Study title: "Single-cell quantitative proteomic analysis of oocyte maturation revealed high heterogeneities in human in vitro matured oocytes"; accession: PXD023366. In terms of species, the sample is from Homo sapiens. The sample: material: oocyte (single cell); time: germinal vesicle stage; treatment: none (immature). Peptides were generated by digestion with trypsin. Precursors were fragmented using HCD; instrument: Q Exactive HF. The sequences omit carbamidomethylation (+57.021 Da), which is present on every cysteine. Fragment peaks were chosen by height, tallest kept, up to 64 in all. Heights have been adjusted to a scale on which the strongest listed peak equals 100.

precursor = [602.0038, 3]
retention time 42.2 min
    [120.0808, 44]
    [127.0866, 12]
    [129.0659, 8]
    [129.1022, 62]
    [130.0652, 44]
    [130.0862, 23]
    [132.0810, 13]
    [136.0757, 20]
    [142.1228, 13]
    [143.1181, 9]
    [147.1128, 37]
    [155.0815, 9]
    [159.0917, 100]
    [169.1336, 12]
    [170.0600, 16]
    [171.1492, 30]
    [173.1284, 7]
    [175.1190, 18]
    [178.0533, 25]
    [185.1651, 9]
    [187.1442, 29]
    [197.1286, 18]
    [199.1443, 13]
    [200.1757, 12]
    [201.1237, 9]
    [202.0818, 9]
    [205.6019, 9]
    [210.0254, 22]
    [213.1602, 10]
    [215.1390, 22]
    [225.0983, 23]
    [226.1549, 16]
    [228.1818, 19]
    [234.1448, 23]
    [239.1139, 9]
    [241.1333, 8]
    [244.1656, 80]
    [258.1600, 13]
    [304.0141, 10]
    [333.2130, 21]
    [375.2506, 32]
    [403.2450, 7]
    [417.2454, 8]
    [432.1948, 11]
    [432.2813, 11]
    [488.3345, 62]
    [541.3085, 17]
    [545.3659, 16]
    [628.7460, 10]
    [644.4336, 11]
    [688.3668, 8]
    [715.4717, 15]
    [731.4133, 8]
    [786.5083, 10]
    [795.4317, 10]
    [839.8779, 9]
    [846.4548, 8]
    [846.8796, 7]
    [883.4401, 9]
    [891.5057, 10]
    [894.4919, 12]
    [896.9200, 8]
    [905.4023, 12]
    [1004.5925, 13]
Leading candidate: LTEASCKDLAAVLVVSK (0.99)
Theoretical neutral mass: 1802.9812 Da
Intensity explained: 26%
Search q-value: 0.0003
Protein match: NACHT, LRR and PYD domains-containing protein 7 (NLRP7, Q8WX94)
Residues the ladder does not order: L1-T2, E3-D8
Peak identities:
    [120.0808, 44] ?
    [127.0866, 12] ?
    [129.0659, 8] ?
    [129.1022, 62] y1-H2O
    [130.0652, 44] ?
    [130.0862, 23] y1-NH3
    [132.0810, 13] ?
    [136.0757, 20] ?
    [142.1228, 13] ?
    [143.1181, 9] ?
    [147.1128, 37] y1
    [155.0815, 9] ?
    [159.0917, 100] ?
    [169.1336, 12] ?
    [170.0600, 16] ?
    [171.1492, 30] ?
    [173.1284, 7] ?
    [175.1190, 18] ?
    [178.0533, 25] ?
    [185.1651, 9] ?
    [187.1442, 29] a2
    [197.1286, 18] b2-H2O
    [199.1443, 13] ?
    [200.1757, 12] ?
    [201.1237, 9] ?
    [202.0818, 9] ?
    [205.6019, 9] ?
    [210.0254, 22] ?
    [213.1602, 10] ?
    [215.1390, 22] b2
    [225.0983, 23] ?
    [226.1549, 16] ?
    [228.1818, 19] ?
    [234.1448, 23] y2
    [239.1139, 9] ?
    [241.1333, 8] ?
    [244.1656, 80] ?
    [258.1600, 13] ?
    [304.0141, 10] ?
    [333.2130, 21] y3
    [375.2506, 32] ?
    [403.2450, 7] ?
    [417.2454, 8] ?
    [432.1948, 11] ?
    [432.2813, 11] y4
    [488.3345, 62] ?
    [541.3085, 17] ?
    [545.3659, 16] y5
    [628.7460, 10] ?
    [644.4336, 11] y6
    [688.3668, 8] ?
    [715.4717, 15] y7
    [731.4133, 8] ?
    [786.5083, 10] y8
    [795.4317, 10] y15²⁺
    [839.8779, 9] ?
    [846.4548, 8] ?
    [846.8796, 7] ?
    [883.4401, 9] ?
    [891.5057, 10] ?
    [894.4919, 12] ?
    [896.9200, 8] ?
    [905.4023, 12] b8
    [1004.5925, 13] ?